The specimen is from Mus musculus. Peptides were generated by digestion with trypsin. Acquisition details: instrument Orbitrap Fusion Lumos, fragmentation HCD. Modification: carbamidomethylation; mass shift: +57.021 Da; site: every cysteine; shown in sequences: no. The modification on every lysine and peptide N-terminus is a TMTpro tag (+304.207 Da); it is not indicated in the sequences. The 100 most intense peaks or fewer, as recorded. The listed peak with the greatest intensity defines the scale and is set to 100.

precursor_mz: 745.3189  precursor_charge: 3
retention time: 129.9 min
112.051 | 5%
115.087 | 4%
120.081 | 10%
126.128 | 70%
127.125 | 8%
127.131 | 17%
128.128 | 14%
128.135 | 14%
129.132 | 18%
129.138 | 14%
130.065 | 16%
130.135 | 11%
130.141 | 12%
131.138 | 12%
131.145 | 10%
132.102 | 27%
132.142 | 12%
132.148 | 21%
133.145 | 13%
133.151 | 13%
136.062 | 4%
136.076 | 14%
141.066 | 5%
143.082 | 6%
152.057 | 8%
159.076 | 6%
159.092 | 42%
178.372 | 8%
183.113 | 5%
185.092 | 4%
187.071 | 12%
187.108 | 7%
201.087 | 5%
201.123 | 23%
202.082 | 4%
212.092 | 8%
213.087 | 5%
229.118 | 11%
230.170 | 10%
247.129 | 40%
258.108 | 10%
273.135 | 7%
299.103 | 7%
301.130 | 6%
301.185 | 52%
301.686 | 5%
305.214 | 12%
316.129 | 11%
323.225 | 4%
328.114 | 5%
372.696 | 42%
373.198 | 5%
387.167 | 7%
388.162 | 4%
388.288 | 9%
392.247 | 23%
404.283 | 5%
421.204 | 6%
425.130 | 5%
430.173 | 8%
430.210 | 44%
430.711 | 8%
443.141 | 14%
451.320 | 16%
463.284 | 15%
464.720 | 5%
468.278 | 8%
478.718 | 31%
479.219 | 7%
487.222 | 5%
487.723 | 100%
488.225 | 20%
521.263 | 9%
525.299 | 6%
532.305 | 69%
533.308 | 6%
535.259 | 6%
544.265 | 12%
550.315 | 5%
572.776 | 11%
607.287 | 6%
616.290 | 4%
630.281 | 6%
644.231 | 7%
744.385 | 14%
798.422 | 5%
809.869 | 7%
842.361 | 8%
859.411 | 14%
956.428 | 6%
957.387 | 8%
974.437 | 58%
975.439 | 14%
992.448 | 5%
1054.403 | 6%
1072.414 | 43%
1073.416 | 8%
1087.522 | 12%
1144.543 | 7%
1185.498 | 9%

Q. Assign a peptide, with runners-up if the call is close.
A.
#1 SAS[+79.9663]PDDDLGSSNWEAADL	99%

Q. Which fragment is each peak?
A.
ion	m/z
reporter	126.128
b3-H3PO4	532.305
b7-H3PO4	974.437
b7	1072.414
immonium W	159.092
y2	247.129
b1	392.247
reporter	132.148
reporter	129.132
reporter	127.131
b2	463.284
reporter	128.135
b6-H3PO4	859.411
reporter	129.138
reporter	128.128
internal PDDD	443.141
b7-H3PO4 isotope	975.439
reporter	133.151
reporter	133.145
b8-H3PO4	1087.522
reporter	131.138
reporter	130.141
reporter	132.142
tag ion	305.214
reporter	130.135
y2-H2O	229.118
internal AAD	258.108
reporter	131.145
b8	1185.498
b6	957.387
b7 isotope	1073.416
reporter	127.125
internal NWE	430.173
b5	842.361
b9-H3PO4	1144.543
internal WEA	387.167
b7-H2O	1054.403
b3-H3PO4 isotope	533.308
b3	630.281
internal PDD	328.114
internal SNW	388.162

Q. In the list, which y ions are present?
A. y2.

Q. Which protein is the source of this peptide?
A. Small acidic protein (Smap, Q9R0P4), residues 15 to 32.

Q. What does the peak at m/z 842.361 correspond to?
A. At m/z 842.361 the ion is b5, which denotes the first 5 residues (SASPD), charge 1+.